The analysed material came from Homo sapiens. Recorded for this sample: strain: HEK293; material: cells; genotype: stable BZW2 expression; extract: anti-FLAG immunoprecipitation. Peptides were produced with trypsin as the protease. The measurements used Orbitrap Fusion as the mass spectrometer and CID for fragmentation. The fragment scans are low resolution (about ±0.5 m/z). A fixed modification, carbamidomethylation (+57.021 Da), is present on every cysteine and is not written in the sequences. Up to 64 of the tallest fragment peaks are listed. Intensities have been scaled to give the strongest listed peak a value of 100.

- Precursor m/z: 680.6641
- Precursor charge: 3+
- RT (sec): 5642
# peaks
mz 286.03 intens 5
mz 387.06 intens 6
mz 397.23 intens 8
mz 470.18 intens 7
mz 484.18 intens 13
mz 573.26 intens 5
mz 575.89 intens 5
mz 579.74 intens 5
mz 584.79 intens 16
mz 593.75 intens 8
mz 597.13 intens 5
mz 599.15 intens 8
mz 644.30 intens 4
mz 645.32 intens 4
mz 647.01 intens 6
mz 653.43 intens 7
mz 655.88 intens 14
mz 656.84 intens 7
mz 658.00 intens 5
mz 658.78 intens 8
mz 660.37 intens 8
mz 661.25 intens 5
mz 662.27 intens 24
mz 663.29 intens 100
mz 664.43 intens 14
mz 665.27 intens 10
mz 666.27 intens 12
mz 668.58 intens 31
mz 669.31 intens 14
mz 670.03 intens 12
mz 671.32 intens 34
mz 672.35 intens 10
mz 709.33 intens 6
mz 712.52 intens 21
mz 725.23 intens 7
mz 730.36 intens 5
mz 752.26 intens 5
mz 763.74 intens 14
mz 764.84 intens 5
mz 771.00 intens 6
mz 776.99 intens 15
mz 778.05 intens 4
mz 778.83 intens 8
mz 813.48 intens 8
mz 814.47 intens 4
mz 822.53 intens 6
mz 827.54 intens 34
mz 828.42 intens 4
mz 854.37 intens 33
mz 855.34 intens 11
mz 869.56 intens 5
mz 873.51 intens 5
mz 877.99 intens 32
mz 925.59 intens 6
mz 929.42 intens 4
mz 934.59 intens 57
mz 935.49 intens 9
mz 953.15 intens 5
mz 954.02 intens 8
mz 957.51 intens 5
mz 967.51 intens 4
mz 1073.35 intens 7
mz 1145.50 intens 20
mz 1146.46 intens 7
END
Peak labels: 397.23 = y3, 484.18 = y4, 725.23 = y6, 854.37 = y7, 967.51 = y8, 655.88 = y11++, 712.52 = y12++, 776.99 = y13++, 827.54 = y14++, 877.99 = y15++, 934.59 = y16++, 286.03 = b2, 387.06 = b3, 730.36 = b6, 1073.35 = b9, 593.75 = b10++, 778.83 = b13++, 822.53 = b14++, 470.18 = b4-H2O, 584.79 = b10-H2O++, 855.34 = y7 M+1
Peptide call: [Carbamyl]-ELTTEIDNNIEQISSYK (prob. 75%)
Measured neutral mass: 2038.970 Da